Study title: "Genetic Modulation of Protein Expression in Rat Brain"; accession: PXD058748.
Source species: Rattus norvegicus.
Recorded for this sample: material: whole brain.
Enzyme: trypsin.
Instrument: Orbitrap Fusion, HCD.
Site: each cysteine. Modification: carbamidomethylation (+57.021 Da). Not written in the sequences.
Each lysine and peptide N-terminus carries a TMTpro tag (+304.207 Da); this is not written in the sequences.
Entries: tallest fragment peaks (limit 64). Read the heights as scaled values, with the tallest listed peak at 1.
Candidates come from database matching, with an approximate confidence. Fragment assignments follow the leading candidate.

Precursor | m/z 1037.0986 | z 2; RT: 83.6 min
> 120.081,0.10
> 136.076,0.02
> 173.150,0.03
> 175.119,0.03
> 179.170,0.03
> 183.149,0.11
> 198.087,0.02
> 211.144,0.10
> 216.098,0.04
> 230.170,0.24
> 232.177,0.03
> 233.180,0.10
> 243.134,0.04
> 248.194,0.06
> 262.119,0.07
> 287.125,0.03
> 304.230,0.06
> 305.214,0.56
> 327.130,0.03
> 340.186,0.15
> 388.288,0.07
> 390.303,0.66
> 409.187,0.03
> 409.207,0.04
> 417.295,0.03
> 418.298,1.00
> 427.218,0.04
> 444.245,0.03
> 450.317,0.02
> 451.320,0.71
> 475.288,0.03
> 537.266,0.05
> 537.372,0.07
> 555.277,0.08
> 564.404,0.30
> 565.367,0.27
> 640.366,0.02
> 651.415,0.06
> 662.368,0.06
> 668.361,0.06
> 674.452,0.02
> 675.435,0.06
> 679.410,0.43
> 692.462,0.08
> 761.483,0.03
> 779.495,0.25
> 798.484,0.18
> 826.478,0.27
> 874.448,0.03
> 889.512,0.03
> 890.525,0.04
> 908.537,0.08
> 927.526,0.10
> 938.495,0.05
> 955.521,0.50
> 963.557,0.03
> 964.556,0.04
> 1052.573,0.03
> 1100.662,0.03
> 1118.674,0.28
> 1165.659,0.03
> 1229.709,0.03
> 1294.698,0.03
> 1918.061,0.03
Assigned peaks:
m/z 120.081: imm F
m/z 183.149: internal-PL-CO
m/z 198.087: internal-SQ-H2O
m/z 211.144: internal-PL
m/z 216.098: internal-SQ
m/z 243.134: internal-LE
m/z 262.119: internal-FN
m/z 305.214: intact tag
m/z 340.186: internal-EPL
m/z 390.303: a(1)
m/z 409.187: internal-FNF
m/z 418.298: b(1)
m/z 427.218: internal-PLES
m/z 451.320: y(1)
m/z 537.372: a(2)
m/z 555.277: internal-PLESQ
m/z 564.404: y(2)
m/z 565.367: b(2)
m/z 651.415: a(3)
m/z 668.361: internal-PLESQI
m/z 674.452: y(3)-H2O
m/z 675.435: y(3)-NH3
m/z 679.410: b(3)
m/z 692.462: y(3)
m/z 761.483: y(4)-H2O
m/z 779.495: y(4)
m/z 798.484: a(4)
m/z 826.478: b(4)
m/z 890.525: y(5)-H2O
m/z 908.537: y(5)
m/z 927.526: a(5)
m/z 938.495: b(5)-NH3
m/z 955.521: b(5)
m/z 1052.573: b(6)
m/z 1100.662: y(7)-H2O
m/z 1118.674: y(7)
m/z 1165.659: b(7)
m/z 1229.709: y(8)-H2O
m/z 1294.698: b(8)
Possible peptides:
1) IFNFEPLESQIK: confident, 99%
Chemical formula: C85[13C]14H155N17[15N]4O26
Calculated monoisotopic mass: 2072.1803 Da
Explained intensity: 86%
Bond coverage: 11 of 11
Source protein: Ubiquitin-like modifier activating enzyme 6 (Uba6, A0ABK0LTY5)
Precursor neutral mass: 2072.183 Da